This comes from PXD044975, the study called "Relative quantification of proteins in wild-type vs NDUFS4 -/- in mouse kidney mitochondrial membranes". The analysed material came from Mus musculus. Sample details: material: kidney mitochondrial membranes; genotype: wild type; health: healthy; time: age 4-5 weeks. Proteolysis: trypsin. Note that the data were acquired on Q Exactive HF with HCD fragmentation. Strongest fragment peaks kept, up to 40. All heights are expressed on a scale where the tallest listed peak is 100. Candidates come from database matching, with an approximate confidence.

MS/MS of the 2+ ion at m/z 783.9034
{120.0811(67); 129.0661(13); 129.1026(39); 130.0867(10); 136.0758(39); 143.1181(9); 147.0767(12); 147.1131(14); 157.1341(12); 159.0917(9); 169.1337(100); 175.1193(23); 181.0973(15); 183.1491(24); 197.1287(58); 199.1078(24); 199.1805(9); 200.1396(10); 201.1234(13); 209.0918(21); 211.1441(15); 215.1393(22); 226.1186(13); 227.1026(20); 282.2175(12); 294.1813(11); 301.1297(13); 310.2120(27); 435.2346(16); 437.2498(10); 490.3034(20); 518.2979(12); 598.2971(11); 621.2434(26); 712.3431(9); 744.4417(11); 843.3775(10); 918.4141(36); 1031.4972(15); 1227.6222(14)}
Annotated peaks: 621.2434 [y5+] | 918.4141 [y8+] | 1031.4972 [y9+] | 1227.6222 [y11+] | 227.1026 [b2+] | 209.0918 [b2-H2O+] | 518.2979 [b5-H2O+] | 199.1078 [a2+] | 310.2120 [int. IPV] | 435.2346 [int. PTVH] | 598.2971 [int. PTVHY] | 712.3431 [int. PTVHYN] | 136.0758 [Y immonium]
Ranked matches:
1. EPIPVLPTVHYNMG (90%)
Modifications: none; Intensity explained: 32%; Source protein: Succinate dehydrogenase [ubiquinone] flavoprotein subunit, mitochondrial (Sdha, Q8K2B3); Location: 398-411; Species: Mus musculus; Neutral mass: 1565.792 Da; Order taken from the database: E1-P2, P4-V5, P7-V9, H10-G14